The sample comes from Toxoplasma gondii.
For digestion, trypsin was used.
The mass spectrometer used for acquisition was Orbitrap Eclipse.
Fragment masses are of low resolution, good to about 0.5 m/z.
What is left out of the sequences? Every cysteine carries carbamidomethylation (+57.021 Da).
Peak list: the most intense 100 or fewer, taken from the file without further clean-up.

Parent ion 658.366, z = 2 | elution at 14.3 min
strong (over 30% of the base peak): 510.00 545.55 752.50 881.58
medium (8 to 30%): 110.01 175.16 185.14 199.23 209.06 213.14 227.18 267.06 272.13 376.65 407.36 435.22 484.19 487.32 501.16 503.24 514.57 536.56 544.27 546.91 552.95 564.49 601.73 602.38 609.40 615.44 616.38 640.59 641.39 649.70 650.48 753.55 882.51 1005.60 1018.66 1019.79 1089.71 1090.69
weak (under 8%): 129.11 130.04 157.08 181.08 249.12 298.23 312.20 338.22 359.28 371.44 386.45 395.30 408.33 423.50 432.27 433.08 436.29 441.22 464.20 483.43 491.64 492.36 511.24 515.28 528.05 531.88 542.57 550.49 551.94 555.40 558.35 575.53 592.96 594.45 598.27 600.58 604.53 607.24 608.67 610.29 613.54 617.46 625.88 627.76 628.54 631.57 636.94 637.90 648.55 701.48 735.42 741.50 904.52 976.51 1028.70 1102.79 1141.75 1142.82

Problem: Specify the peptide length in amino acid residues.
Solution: The peptide has 11 residues.

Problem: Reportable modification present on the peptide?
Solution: No, none to report.

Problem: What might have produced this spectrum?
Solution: LLAHEHQQALR
Confidence: almost certain
Lower-ranked matches: nothing close

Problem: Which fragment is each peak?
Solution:
545.55	y9++
510.00	y8++
752.50	y6
881.58	y7
649.70	parent-H2O++
1089.71	y9
615.44	y5
882.51	y7 iso1
753.55	y6 iso1
175.16	y1
564.49	b5
227.18	b2
199.23	a2
1018.66	y8
110.01	Imm-H
407.36	a4
487.32	y4
1090.69	y9 iso1
435.22	b4
616.38	y5 iso1
209.06	b2-H2O
1019.79	y8 iso1
701.48	b6
1141.75	b10
1028.70	b9
359.28	y3
1142.82	b10 iso1
298.23	b3
436.29	b4 iso1
735.42	y6-NH3

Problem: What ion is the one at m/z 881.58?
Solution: The signal at m/z 881.58 is annotated y7: the last 7 residues (EHQQALR), charge 1+.

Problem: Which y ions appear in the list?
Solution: y1, y3, y4, y5, y6, y7, y8 and y9.

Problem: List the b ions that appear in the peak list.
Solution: b2, b3, b4, b5, b6, b9 and b10.